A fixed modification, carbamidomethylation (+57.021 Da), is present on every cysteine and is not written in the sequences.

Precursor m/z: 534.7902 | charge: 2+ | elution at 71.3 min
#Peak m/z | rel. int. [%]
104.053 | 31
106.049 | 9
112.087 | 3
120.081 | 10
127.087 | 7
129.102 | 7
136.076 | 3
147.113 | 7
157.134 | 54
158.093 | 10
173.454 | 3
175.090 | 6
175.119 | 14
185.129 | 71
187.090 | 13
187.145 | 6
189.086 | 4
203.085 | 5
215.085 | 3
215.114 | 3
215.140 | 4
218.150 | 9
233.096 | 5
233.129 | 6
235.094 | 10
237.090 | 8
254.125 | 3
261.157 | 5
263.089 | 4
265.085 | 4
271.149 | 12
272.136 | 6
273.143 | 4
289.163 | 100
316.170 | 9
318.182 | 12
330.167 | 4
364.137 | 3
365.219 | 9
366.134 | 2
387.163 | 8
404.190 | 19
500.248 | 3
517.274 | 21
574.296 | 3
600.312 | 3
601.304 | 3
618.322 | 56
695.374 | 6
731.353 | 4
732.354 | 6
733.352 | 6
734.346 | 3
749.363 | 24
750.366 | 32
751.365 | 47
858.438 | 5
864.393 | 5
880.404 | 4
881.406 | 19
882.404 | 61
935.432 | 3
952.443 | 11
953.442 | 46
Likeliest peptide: LPYTSFVNK
ID confidence: fairly high
Mods: none
Mass error: +0.7 ppm
Explained intensity: 5%
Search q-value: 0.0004
Protein match: Outer membrane autotransporter barrel domain protein (HMPREF0397_0489, D5RBA4)
Position in protein: 3414-3422
Organism: Fusobacterium nucleatum
Neutral mass: 1067.566 Da
Stretches of unproven order: L1-P2, T4-V7
Fragment ions:
ion	m/z
y1+	147.11
y2+	261.16
y6+	695.37
y7+	858.44
y1-H2O+	129.10
immonium F	120.08
immonium Y	136.08

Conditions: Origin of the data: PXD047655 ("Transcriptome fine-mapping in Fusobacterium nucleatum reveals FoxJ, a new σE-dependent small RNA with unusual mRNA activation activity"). Derived from Fusobacterium nucleatum subsp. nucleatum ATCC 23726. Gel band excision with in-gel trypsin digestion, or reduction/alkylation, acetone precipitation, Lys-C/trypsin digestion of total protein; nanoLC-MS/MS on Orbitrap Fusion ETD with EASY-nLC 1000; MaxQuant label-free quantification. Sample details: strain: ATCC 23726; material: cells; genome: NZ_CP028109.1. Digestion protease: trypsin. The peptide ions were fragmented by HCD; the mass spectrometer was Orbitrap Fusion.